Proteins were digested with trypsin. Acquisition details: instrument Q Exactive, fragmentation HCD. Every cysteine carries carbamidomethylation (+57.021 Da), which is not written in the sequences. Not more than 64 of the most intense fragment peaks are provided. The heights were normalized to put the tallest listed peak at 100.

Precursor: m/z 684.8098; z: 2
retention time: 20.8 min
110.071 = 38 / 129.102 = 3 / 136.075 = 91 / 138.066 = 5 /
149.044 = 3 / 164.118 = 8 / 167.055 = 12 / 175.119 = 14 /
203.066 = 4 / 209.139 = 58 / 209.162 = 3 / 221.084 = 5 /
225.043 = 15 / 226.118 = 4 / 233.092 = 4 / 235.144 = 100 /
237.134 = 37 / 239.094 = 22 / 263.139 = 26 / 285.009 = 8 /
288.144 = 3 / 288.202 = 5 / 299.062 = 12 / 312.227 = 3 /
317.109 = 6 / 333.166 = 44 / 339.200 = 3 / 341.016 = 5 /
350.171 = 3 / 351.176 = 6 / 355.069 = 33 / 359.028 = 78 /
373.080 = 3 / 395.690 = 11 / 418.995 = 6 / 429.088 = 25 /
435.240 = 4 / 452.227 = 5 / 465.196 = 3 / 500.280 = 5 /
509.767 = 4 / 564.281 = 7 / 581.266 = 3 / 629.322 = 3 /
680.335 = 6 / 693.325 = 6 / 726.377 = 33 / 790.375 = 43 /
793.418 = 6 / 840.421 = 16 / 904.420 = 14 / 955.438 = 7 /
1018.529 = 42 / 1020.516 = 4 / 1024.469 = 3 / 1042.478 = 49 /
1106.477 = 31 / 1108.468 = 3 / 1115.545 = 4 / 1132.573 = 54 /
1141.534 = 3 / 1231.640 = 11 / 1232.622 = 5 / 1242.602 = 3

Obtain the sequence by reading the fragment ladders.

Precursor at m/z 684.8098 and 2+, hence neutral mass 1367.605 Da.

y ladder (C-terminus first), start = water + proton (19.018):
y1 175.119: +156.101 = R
y2 288.202: +113.083 = L/I
y3 435.240: +147.038 = M(+15.99)
y4 564.281: +129.041 = E
y5 693.325: +129.044 = E
y6 790.375: +97.050 = P
y7 904.420: +114.045 = N
y9 1106.477: +202.057 = tentatively D + S, order unknown
How far from the last y ion to MH+? 262.14 = tentatively V + Y, order unknown

Start at 1.007 (a proton) and follow the b series from the N-terminus:
b2 263.139: +262.132 = tentatively V + Y, order unknown
b3 350.171: +87.032 = S
b4 465.196: +115.025 = D

Combined: [262.132 Da]SDNPEEM[Oxidation]LR. These steps give only the mass of each gap. L stands for leucine or isoleucine, which have the same mass.

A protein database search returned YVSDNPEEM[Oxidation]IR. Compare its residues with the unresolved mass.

The gap of 262.132 is YV, calculated 262.132.
Total: 1367.603 Da calculated, 1367.605 Da from the precursor.

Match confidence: confident
Peak labels:
ion	m/z
Imm-Y	136.08
y1	175.12
a2	235.14
b2	263.14
y2	288.20
int SDN	317.11
b3	350.17
y6 2+	395.69
y3	435.24
b4	465.20
y4-CH4SO	500.28
y4	564.28
y5-CH4SO	629.32
y5	693.33
y6-CH4SO	726.38
y6	790.38
y7-CH4SO	840.42
y7	904.42
y9-CH4SO	1042.48
y9	1106.48